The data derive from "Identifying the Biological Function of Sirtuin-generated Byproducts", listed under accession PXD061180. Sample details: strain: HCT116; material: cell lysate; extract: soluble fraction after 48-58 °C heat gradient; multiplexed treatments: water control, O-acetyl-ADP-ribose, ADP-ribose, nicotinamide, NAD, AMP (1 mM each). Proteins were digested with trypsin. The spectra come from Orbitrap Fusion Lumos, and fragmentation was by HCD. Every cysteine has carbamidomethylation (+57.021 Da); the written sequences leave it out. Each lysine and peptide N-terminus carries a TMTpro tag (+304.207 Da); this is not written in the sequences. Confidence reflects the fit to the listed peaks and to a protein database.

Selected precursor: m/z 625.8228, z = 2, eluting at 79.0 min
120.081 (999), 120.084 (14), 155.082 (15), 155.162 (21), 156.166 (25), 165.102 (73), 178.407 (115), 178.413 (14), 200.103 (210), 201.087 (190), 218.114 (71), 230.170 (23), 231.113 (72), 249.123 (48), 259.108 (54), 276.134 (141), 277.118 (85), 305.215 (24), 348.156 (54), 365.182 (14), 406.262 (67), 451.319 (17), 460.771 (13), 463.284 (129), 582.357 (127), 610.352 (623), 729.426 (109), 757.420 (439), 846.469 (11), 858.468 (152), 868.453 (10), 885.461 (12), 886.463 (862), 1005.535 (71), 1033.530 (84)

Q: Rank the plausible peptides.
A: TGFFEFQA, very high, 99%

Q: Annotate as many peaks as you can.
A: immonium F at 120.081, b5+ at 886.463, b3+ at 610.352, b4+ at 757.420, y2-H2O+ at 200.103, y2-NH3+ at 201.087, a5+ at 858.468, int(FQ) at 276.134, b2+ at 463.284, a3+ at 582.357, a4+ at 729.426, int(FE) at 277.118, b6+ at 1033.530, a6+ at 1005.535, y2+ at 218.114, b1+ at 406.262, y3-NH3+ at 348.156, int(FE-H2O) at 259.108, int(FE-CO) at 249.123, intact tag at 305.215, y3+ at 365.182, b5-H2O+ at 868.453

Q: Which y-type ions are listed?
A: y2 and y3.

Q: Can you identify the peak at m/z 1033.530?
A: Identity of m/z 1033.530: b6+ - the first 6 residues (TGFFEF), charge 1+.

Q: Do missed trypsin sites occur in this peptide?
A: No missed cleavages.